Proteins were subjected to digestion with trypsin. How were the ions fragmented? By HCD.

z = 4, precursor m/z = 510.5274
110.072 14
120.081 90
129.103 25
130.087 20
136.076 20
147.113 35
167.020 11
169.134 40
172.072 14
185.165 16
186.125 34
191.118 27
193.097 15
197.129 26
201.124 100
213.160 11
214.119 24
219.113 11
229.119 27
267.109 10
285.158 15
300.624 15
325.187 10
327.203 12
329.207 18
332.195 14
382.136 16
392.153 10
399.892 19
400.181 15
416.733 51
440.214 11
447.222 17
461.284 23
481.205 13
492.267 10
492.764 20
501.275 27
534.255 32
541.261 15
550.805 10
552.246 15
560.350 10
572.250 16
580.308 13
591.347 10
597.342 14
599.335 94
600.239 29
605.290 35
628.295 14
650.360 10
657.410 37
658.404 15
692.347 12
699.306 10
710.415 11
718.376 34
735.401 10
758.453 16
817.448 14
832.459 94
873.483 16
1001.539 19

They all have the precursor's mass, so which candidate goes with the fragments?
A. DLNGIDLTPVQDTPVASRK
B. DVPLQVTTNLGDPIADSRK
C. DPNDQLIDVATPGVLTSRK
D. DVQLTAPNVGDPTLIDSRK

A: DLNGIDLTPVQDTPVASRK. Matched b and y ions per candidate: 15 for A, 1 for B, 1 for C and 1 for D.

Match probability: 0.99
Annotated peaks: 129.103 (y1-H2O) | 130.087 (y1-NH3) | 147.113 (y1) | 201.124 (a2) | 229.119 (b2) | 285.158 (internal LNG) | 325.187 (internal PVQ) | 329.207 (y6 2+) | 399.892 (y11 3+) | 400.181 (b4) | 440.214 (internal PVQD) | 461.284 (y4) | 492.267 (y9-H2O 2+) | 492.764 (y9-NH3 2+) | 501.275 (y9 2+) | 541.261 (internal PVQDT) | 550.805 (y10 2+) | 560.350 (y5) | 599.335 (y11 2+) | 628.295 (b6) | 657.410 (y6) | 758.453 (y7) | 873.483 (y8) | 1001.539 (y9)